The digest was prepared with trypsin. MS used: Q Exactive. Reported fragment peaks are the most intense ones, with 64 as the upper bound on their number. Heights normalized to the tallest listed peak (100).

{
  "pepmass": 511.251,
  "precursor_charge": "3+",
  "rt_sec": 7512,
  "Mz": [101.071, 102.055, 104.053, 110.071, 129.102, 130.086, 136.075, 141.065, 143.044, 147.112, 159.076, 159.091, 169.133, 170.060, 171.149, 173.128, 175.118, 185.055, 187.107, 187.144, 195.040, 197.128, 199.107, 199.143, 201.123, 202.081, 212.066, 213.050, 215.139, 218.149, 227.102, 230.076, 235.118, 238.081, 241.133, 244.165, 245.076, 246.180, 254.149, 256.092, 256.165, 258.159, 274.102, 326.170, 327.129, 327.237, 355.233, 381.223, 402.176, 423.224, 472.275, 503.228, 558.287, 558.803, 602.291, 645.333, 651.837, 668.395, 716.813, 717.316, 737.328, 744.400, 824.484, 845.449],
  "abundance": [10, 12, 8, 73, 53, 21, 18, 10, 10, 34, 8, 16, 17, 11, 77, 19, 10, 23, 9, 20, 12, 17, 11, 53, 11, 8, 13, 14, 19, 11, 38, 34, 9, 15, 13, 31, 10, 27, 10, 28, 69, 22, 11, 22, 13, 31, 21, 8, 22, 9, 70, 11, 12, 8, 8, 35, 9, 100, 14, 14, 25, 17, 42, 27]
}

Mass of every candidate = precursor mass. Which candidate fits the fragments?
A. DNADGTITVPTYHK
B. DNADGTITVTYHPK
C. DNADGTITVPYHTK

B, sequence DNADGTITVTYHPK. Compare the matched b and y ions: 8 for A, 10 for B and 8 for C.

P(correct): 99%
Identified fragments:
147.112  y1
244.165  y2
381.223  y3
645.333  y5
744.400  y6
845.449  y7
423.224  y7++
558.803  y10++
651.837  y12++
230.076  b2
129.102  y1-H2O
130.086  y1-NH3
212.066  b2-H2O
213.050  b2-NH3
202.081  a2
256.092  int(DGT-H2O)
274.102  int(DGT)
402.176  int(TYH)
110.071  imm H
136.075  imm Y
Probably co-isolated: VVGVPVPEVK, 2+, precursor 511.82. Ions: b2 199.143, y2 246.180, b3 256.165, b4 355.233, y4 472.275, y6 668.395, y8 824.484